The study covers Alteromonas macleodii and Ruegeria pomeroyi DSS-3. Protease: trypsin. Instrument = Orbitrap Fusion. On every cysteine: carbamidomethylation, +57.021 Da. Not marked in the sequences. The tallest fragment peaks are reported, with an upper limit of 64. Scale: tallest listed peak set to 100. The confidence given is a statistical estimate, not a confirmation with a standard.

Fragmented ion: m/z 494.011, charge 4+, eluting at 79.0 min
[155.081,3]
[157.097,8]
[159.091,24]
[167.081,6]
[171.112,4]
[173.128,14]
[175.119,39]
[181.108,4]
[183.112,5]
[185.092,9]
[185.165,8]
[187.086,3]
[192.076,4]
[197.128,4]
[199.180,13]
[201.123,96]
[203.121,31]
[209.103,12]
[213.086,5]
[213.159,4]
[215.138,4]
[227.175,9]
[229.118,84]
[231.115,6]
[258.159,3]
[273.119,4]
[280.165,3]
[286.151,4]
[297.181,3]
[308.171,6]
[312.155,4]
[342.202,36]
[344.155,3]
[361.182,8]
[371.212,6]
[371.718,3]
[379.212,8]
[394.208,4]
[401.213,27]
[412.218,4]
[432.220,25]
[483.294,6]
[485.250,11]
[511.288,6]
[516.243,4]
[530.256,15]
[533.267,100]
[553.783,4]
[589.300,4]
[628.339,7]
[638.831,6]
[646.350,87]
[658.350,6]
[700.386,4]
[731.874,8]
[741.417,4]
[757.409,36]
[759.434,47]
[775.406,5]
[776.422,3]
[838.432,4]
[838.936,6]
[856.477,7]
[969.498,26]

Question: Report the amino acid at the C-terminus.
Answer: It is arginine (R).

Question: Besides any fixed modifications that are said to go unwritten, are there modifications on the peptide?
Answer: No, there is none to report.

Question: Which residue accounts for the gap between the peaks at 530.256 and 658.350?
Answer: A residue mass of 128.095, that of lysine (K), matches the observed gap of 128.094.

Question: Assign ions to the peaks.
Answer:
175.119: y(1) +R
401.213: y(3) +PE
530.256: y(4) +E
658.350: y(5) +K
379.212: y(6) 2+ +V
969.498: y(8) +PD
485.250: y(8) 2+
553.783: y(9) 2+ +H
589.300: y(10) 2+ +A
638.831: y(11) 2+ +V
731.874: y(12) 2+ +W
838.432: y(15) 2+ +GGV
185.092: b(2) +PS
412.218: b(5) +LGG
511.288: b(6) +V
286.151: y(2)-H2O
167.081: b(2)-H2O
280.165: b(3)-H2O
394.208: b(5)-H2O
157.097: a(2)
483.294: a(6)
308.171: int VAH
312.155: int PDV
159.091: imm W
838.936: y(15) 2+ isotope

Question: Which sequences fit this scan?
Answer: PSLGGVWVAHPDVKEPER
Confidence: secure, 99%
Not ruled out: n/a

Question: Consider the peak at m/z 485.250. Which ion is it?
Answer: m/z 485.250 is y(8) 2+: the last 8 residues (PDVKEPER), charge 2+.